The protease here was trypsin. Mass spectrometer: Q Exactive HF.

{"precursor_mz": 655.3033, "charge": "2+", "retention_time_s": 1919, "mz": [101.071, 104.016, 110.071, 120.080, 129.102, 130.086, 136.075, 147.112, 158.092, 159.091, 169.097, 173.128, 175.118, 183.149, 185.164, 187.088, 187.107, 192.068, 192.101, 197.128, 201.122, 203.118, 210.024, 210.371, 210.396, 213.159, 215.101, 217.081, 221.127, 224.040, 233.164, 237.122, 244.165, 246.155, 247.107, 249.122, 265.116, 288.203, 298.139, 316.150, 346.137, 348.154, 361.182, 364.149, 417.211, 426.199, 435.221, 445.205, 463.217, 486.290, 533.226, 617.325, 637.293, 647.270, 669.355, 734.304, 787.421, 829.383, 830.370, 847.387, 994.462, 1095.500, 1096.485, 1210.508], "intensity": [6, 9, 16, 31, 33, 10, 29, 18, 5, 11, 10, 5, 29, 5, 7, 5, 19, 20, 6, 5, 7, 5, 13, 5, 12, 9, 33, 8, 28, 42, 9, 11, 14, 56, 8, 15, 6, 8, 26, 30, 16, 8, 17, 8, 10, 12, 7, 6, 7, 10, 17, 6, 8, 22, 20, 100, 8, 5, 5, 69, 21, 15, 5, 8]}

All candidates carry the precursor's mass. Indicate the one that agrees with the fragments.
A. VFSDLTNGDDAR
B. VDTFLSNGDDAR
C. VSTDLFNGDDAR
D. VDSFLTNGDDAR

Best fit: B
Compare the matched b and y ions: 5 for A, 12 for B, 6 for C and 7 for D.

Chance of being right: 0.99
Interpreted peaks:
* 734.304 = y7
* 847.387 = y8
* 246.155 = y2
* 215.101 = b2
* 120.080 = F immonium
* 316.150 = b3
* 175.118 = y1
* 221.127 = internal TF-CO
* 298.139 = b3-H2O
* 647.270 = y6
* 994.462 = y9
* 187.107 = a2
* 533.226 = y5
* 361.182 = y3
* 346.137 = internal DTF-H2O
* 249.122 = internal TF
* 1095.500 = y10
* 217.081 = internal DT
* 364.149 = internal DTF
* 201.122 = internal LS
* 435.221 = a4
* 463.217 = b4
* 445.205 = b4-H2O
* 829.383 = y8-H2O
* 173.128 = internal LS-CO
* 158.092 = y1-NH3
* 830.370 = y8-NH3